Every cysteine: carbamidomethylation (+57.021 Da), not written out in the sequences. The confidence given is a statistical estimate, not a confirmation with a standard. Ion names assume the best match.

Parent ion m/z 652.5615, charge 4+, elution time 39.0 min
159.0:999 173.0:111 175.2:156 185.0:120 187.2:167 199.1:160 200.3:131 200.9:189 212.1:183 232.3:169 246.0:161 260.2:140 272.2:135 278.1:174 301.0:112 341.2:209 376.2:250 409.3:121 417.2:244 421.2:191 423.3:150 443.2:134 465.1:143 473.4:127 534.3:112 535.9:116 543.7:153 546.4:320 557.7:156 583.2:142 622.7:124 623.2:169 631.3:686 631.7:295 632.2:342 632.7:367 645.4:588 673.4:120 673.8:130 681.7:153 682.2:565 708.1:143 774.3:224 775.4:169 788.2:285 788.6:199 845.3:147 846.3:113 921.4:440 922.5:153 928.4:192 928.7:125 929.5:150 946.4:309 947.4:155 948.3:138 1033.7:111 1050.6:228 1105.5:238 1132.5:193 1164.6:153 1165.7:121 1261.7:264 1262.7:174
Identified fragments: imm(W) at 159.0, y1+ at 175.2, y2+ at 232.3, y4+ at 417.2, b7++ at 423.3, y5+ at 546.4, y11++ at 631.3, y6+ at 645.4, b5+ at 673.4, b11++ at 673.8, y12++ at 682.2, y7+ at 774.3, b7+ at 845.3, y8+ at 921.4, y8+ isotope at 922.5, b8-H2O+ at 928.4, b8+ at 946.4, b8+ isotope at 947.4, y9+ at 1050.6, b9+ at 1132.5, y10+ at 1164.6, y10+ isotope at 1165.7, y11+ at 1261.7, y11+ isotope at 1262.7
Top candidate: CIRNEDGTWLTPNEFEVEGKGR - very strong
Precursor error: -0.6 ppm | Organism: Homo sapiens | Precursor neutral mass: 2606.217 Da

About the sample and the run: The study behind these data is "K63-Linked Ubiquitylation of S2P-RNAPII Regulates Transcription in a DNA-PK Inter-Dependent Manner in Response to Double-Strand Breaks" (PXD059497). Sample from Homo sapiens. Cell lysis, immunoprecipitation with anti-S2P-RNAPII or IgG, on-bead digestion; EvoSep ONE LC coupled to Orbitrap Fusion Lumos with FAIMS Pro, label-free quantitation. Sample conditions: strain: U2OS; material: cell lysate immunoprecipitate; treatment: neocarzinostatin; time: 2 h; antibody: S2P-RNAPII; extract: immunoprecipitation, on-bead digestion. Protease for the digest: trypsin. The instrument was Orbitrap Fusion Lumos, and the fragmentation method was HCD. The fragment scans are low resolution (about ±0.5 m/z).